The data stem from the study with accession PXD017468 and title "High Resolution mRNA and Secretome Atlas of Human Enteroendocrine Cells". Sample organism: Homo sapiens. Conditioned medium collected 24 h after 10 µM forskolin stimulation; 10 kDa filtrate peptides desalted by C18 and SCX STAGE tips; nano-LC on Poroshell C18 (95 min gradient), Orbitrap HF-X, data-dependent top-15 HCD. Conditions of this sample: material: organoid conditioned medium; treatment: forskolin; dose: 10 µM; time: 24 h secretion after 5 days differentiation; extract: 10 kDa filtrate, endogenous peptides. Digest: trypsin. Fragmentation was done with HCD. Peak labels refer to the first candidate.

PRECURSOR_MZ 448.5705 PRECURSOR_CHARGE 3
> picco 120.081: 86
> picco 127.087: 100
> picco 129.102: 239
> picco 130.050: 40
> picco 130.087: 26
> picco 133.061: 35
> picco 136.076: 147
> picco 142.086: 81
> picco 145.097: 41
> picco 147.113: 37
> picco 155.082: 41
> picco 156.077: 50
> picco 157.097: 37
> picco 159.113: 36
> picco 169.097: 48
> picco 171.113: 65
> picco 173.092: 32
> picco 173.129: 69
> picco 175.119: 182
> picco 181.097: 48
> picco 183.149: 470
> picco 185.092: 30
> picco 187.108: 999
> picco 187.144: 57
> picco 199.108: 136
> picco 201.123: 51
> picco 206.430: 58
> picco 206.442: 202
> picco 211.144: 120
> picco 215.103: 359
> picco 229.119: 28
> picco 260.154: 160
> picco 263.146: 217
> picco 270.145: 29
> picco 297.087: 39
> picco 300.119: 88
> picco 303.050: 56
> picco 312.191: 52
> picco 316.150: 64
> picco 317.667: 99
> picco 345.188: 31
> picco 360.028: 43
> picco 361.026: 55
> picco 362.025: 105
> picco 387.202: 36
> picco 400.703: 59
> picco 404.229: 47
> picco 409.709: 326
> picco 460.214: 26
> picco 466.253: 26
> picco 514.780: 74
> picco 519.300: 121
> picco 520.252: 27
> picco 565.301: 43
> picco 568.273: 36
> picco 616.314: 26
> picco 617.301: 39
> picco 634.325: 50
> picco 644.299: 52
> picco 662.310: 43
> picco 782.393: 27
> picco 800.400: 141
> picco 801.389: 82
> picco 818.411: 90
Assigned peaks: {"175.119": "y1", "519.300": "y4", "260.154": "y4 2+", "634.325": "y5", "317.667": "y5 2+", "818.411": "y7", "409.709": "y7 2+", "466.253": "y8 2+", "514.780": "y9 2+", "565.301": "y10 2+", "215.103": "b2", "316.150": "b3", "616.314": "y5-H2O", "617.301": "y5-NH3", "800.400": "y7-H2O", "801.389": "y7-NH3", "400.703": "y7-H2O 2+", "187.108": "a2", "157.097": "int(PS-CO)", "171.113": "int(TP-CO)", "173.129": "int(VT-CO)", "181.097": "int(TP-H2O)", "183.149": "int(PI-CO)", "185.092": "int(PS)", "199.108": "int(TP)", "201.123": "int(VT)", "211.144": "int(PI)", "300.119": "int(PSD)", "312.191": "int(TPI)", "345.188": "int(STR)", "460.214": "int(DSTR)", "644.299": "int(PSDSTR)"}
Best hit: DVTPIPSDSTRR
Certainty: 99%
Modified residues: none; Theoretical neutral mass: 1342.6841 Da; Error: +4.1 ppm; Share of listed intensity explained: 66%; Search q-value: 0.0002; Protein: Small ribosomal subunit protein uS11 (RPS14, P62263); Residues: 131-142; Organism: Homo sapiens; Measured neutral mass: 1342.690 Da; Cleavage: one end was not made by the enzyme; Residues whose order the peaks leave open: D1-V2, P6-S7, S9-R11